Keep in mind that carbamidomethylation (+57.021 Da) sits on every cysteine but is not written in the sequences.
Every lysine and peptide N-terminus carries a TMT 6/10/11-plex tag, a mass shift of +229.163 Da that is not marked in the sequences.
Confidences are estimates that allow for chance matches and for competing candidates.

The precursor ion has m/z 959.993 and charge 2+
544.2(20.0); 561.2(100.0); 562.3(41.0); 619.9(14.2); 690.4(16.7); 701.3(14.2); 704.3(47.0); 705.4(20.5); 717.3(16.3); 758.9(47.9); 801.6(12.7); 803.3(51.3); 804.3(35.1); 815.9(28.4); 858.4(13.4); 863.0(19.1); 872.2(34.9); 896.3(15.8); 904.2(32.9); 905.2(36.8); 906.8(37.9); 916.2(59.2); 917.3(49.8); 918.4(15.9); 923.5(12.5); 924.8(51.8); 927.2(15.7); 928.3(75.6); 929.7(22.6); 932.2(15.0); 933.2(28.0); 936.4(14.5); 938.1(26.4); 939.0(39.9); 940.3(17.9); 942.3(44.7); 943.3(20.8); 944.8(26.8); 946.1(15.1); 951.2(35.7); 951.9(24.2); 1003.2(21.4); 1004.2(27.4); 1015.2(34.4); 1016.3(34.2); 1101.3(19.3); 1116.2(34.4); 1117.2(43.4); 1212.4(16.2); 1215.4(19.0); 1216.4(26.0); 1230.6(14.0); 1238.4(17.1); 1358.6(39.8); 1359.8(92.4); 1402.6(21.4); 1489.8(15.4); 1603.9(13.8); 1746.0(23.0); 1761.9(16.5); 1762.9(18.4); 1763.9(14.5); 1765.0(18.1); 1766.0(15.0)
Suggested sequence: SNSGEVIVTLEPCER
Posterior probability: 0.99
Mods: only the fixed ones | Elemental formula: C77[13C]4H136N21[15N]O29S | Calculated monoisotopic mass: 1917.9669 Da | Share of listed intensity explained: 30% | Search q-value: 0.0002 | Protein: Kinesin-like protein KIF1B (KIF1B, O60333) | Species: Homo sapiens | Residues the ladder does not order: S1-S3, G4-E5, T9-E11, P12-R15
Identified fragments: 561.2: y4; 904.2: y7; 1003.2: y8; 1116.2: y9; 1215.4: y10; 701.3: y12²⁺; 704.3: b5; 916.2: b7; 1015.2: b8; 1358.6: b11; 1212.4: b10-NH3; 803.3: y6 or b6; 951.2: precursor-H2O²⁺; 562.3: y4 isotope; 705.4: b5 isotope

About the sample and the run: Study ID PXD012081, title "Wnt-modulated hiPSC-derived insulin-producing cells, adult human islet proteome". The sample under study is from Homo sapiens. The sample: run type: fraction series; material: hiPSC-derived pancreatic endocrine cells and adult pancreatic islets (mixed in TMT pool); extract: basic pH reversed-phase peptide fraction. Enzyme used for proteolysis: trypsin. Fragment spectra were generated by CID and measured on Orbitrap Fusion. Expect fragment mass errors of up to 0.5 m/z.